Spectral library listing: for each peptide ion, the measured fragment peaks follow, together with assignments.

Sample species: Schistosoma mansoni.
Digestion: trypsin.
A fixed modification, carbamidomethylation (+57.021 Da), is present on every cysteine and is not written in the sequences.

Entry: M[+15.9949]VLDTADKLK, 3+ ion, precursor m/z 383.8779
80.572 4
80.575 4
84.045 18
84.081 57 imm K-NH3
86.097 100 imm L/I
88.040 8 imm D
101.071 8
110.072 12
120.081 21
127.087 11
129.102 67 y1-H2O
130.086 18 y1-NH3
136.076 28
143.118 7
145.097 4
147.113 22 y1
155.118 16
171.077 5
173.092 6
175.119 10
183.113 6 b2-CH4SO
185.165 4
197.129 5
199.145 16
201.123 8
207.113 8
217.082 4
219.117 23 a2
226.119 13
229.118 7
235.119 7
242.187 6 y2-H2O
244.129 12
247.111 9 b2
260.197 21 y2
261.156 4
262.152 12
296.197 3 b3-CH4SO
302.114 3
304.129 3
339.203 6
357.214 11 int. DKL
360.195 3 b3
375.167 12
377.179 3
388.291 13 y3
391.281 3
401.172 3
411.224 15 b4-CH4SO
428.250 4 int. ADKL
431.262 6
439.220 6
488.251 6
494.260 4
503.319 39 y4
512.272 16 b5-CH4SO
574.357 23 y5
644.325 7
675.404 18 y6
753.388 11
772.415 4 y7-H2O
790.431 14 y7
913.497 15
1063.573 5
Chance of being right: 99%